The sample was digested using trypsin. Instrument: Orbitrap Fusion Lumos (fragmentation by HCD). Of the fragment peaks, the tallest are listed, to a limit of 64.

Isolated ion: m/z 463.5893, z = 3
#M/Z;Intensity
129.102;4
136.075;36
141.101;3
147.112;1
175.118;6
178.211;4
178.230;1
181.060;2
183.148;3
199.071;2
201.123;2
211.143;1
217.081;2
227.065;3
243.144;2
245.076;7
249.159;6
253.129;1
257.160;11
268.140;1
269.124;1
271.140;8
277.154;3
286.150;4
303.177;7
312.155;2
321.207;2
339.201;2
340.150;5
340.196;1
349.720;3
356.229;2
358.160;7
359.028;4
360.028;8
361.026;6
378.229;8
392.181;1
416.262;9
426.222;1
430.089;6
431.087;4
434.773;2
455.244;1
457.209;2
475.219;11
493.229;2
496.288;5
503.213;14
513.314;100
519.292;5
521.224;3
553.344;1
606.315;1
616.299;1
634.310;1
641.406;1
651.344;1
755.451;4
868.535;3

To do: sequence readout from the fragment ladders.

Given a precursor m/z of 463.5893 and a charge of 3+, the neutral mass equals 1387.746 Da.

y ions in order from the C-terminus, measured from water plus a proton (19.018):
y1 175.118: +156.100 = R
y2 303.177: +128.059 = Q
y3 416.262: +113.085 = L/I
y4 513.314: +97.052 = P
y ion 755.451: +242.137 = perhaps E + L/I, or K + N (order unknown)
y ion 868.535: +113.084 = L/I
Gap from the last y ion to MH+: 520.22 = an open gap

b ladder, read from the N-terminal end, beginning with a proton (1.007):
b2 245.076: +244.069 = perhaps D + E, or M(+15.99) + P (order unknown)
b3 358.160: +113.084 = L/I
b4 521.224: +163.064 = Y
b5 634.310: +113.086 = L/I

So far the sequence reads [244.069]LYL[242.137]PLQR, with masses in place of the unread parts. I and L are not distinguished.

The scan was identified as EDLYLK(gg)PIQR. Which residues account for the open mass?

Gap 244.069 -> ED (244.070)
Gap 242.137 -> K(gg) (242.138)
Total: 1387.746 Da calculated, 1387.746 Da from the precursor.

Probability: 0.99
Interpreted peaks: 136.08 (Imm-Y); 175.12 (y1); 183.15 (int PI-CO); 211.14 (int PI); 217.08 (a2); 227.07 (b2-H2O); 245.08 (b2); 249.16 (int LY-CO); 257.16 (y4^2+); 277.15 (int LY); 286.15 (y2-NH3); 303.18 (y2); 339.20 (int PIQ); 340.15 (b3-H2O); 340.20 (int K(gg)P); 356.23 (int LK(gg)); 358.16 (b3); 378.23 (y5^2+); 392.18 (int DLY); 416.26 (y3); 434.77 (y6^2+); 493.23 (a4); 496.29 (y4-NH3); 503.21 (b4-H2O); 513.31 (y4); 519.29 (int YLK(gg)); 521.22 (b4); 606.32 (a5); 616.30 (b5-H2O); 634.31 (b5); 755.45 (y5); 868.54 (y6)